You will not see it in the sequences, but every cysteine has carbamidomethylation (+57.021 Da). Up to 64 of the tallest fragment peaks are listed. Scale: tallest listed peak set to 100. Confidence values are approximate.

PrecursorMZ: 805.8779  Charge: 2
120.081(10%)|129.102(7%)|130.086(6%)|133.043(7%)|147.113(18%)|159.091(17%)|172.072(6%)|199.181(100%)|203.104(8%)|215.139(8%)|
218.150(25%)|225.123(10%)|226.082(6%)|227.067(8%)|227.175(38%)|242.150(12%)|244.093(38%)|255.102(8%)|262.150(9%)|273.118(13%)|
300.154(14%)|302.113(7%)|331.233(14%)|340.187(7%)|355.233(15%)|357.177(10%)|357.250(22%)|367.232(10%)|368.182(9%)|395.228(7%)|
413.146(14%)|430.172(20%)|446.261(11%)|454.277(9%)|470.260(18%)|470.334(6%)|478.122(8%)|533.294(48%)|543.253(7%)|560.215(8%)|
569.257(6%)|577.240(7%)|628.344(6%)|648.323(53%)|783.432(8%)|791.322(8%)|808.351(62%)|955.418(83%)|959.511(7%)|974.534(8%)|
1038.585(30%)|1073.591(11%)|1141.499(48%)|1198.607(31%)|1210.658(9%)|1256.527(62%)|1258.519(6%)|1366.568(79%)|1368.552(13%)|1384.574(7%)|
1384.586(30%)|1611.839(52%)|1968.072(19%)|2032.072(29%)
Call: LIQDWFCN[Deamidated]SDIAK
Match probability: 0.99
Elemental formula: C72H107N17O23S | Calculated monoisotopic mass: 1609.7446 Da | Precursor mass error: -2.1 ppm | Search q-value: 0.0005 | Precursor neutral mass: 1609.741 Da | Stretches of unproven order: none
Interpreted peaks: [(147.11, "y1"), (218.15, "y2"), (331.23, "y3"), (446.26, "y4"), (533.29, "y5"), (648.32, "y6"), (808.35, "y7"), (955.42, "y8"), (1141.50, "y9"), (1256.53, "y10"), (1384.59, "y11"), (227.18, "b2"), (355.23, "b3"), (470.26, "b4"), (129.10, "y1-H2O"), (130.09, "y1-NH3"), (791.32, "y7-NH3"), (1366.57, "y11-H2O"), (199.18, "a2"), (242.15, "int IQ"), (244.09, "int QD"), (300.15, "int DIA"), (302.11, "int DW"), (357.18, "int IQD"), (430.17, "int QDW"), (478.12, "int CN[Deamidated]SD"), (543.25, "int IQDW"), (577.24, "int QDWF"), (120.08, "F immonium"), (133.04, "C(cam) immonium"), (159.09, "W immonium")]

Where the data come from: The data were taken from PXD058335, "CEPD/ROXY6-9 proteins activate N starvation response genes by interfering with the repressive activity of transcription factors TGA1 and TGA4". The sample is from Arabidopsis thaliana. The sample: strain: Col-0; material: root; treatment: biotin 150 µM, 1 h; extract: streptavidin pull-down of biotinylated proteins. Enzyme used for proteolysis: trypsin. The instrument used was Q Exactive HF. Fragments with a clear isotope pattern were recalculated as singly charged ions.